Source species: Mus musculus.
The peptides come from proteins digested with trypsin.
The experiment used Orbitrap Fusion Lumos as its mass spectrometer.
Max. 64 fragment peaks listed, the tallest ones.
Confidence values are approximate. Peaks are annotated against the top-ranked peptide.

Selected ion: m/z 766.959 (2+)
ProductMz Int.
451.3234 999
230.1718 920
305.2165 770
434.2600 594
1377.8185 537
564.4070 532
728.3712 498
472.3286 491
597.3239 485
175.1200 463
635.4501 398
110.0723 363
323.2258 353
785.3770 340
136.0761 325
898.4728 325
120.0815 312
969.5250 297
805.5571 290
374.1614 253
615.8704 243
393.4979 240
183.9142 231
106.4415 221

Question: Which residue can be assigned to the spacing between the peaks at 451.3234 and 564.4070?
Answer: The spacing comes out at 113.0836. That corresponds to leucine or isoleucine (L/I), residue mass 113.0841.

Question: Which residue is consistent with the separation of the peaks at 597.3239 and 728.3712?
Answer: The match is methionine (M): gap 131.0473, residue mass 131.0405.

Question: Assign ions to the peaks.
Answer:
451.32,y1
305.22,whole tag
434.26,b1
564.41,y2
728.37,b3
597.32,b2
635.45,y3
136.08,imm Y
898.47,b5
805.56,y5

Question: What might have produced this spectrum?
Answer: {"[TMTpro]-EYMGLAIK[TMTpro]": "99%"}

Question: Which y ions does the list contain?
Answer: y1, y2, y3 and y5.